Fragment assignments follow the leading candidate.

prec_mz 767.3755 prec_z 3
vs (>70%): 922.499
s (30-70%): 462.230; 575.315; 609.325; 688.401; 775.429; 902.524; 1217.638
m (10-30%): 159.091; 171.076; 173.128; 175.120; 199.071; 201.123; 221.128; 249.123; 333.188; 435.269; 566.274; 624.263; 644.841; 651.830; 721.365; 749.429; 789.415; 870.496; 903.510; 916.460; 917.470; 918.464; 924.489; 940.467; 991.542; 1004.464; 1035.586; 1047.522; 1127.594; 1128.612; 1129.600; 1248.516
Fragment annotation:
175.120 → y1+
333.188 → y3+
462.230 → y4+
575.315 → y5+
688.401 → y6+
775.429 → y7+
922.499 → y8+
1035.586 → y9+
199.071 → b2-NH3+
1248.516 → b12-NH3+
624.263 → b12-H2O++
173.128 → SL-CO internal
201.123 → SL internal
Hits:
1. QSSGEKLM(ox)DGSEIFSLLESAR, probability 90%
Modified residues: oxidation on M8 | Molecular formula: C96H158N26O37S | Calculated mass: 2299.1002 Da | Intensity explained: 46% | Bonds covered: 8 of 20 | Neutral mass: 2299.105 Da

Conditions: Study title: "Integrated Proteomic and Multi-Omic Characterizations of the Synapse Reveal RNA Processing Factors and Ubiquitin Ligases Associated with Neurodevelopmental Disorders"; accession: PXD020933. Organisms in this study: Homo sapiens and Mus musculus. Sample details: strain: hiPSC-derived induced neurons; material: induced neurons; time: 3 weeks; extract: postsynaptic density fraction. Proteolysis: trypsin. Precursors were fragmented using HCD; instrument: Q Exactive.